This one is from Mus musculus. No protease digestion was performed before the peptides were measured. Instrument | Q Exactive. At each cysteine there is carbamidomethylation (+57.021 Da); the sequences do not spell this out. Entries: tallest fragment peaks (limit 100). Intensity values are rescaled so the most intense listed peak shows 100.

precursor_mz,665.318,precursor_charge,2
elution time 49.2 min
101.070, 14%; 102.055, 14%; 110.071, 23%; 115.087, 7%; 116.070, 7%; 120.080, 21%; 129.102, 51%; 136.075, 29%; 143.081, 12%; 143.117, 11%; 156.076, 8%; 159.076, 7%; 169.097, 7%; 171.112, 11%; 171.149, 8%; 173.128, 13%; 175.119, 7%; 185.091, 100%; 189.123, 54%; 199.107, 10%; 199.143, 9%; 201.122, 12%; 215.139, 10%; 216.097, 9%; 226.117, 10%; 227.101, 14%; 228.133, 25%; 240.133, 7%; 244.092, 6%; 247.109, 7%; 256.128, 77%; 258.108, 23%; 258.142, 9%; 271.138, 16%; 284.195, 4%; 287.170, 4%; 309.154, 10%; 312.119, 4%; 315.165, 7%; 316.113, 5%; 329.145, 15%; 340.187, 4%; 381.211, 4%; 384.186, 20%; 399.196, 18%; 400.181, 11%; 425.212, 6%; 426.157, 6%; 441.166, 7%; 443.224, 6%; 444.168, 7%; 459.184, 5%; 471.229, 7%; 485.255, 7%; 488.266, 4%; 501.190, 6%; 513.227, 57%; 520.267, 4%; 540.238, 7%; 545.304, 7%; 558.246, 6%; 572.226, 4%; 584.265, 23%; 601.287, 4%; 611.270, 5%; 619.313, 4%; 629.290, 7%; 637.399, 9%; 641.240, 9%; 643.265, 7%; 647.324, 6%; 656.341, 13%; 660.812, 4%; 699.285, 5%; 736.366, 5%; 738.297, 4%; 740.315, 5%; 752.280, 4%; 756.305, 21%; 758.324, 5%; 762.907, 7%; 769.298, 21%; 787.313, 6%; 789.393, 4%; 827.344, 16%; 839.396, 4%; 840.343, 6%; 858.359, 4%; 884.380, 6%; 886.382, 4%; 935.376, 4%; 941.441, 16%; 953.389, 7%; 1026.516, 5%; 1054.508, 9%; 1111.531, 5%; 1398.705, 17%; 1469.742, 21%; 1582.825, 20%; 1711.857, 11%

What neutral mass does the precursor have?
1328.621 Da, i.e. (m/z − 1.00728) × 2.

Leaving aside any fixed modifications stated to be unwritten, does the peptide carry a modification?
Yes. To be listed: acetylation on the N-terminus.

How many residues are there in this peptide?
The peptide has 15 residues.

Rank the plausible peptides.
[Acetyl]-AAAQEADGAGSAVVA
Confidence: 99%

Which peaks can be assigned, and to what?
Q immonium at 101.070 | E immonium at 102.055 | y2-H2O at 171.112 | b2 at 185.091 | y2 at 189.123 | int. AGS at 216.097 | a3 at 228.133 | int. SAV-H2O at 240.133 | int. ADG at 244.092 | b3 at 256.128 | int. SAV at 258.142 | int. AAQ at 271.138 | int. GSAV at 315.165 | int. EAD at 316.113 | int. AQE at 329.145 | b4 at 384.186 | int. AAQE at 400.181 | int. QEAD at 444.168 | b5 at 513.227 | b6 at 584.265 | b7 at 699.285 | b8-H2O at 738.297 | b8 at 756.305 | b9 at 827.344 | b11-H2O at 953.389

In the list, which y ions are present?
y2.

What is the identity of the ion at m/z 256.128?
Assignment for m/z 256.128: b3, i.e. the first 3 residues (AAA), charge 1+.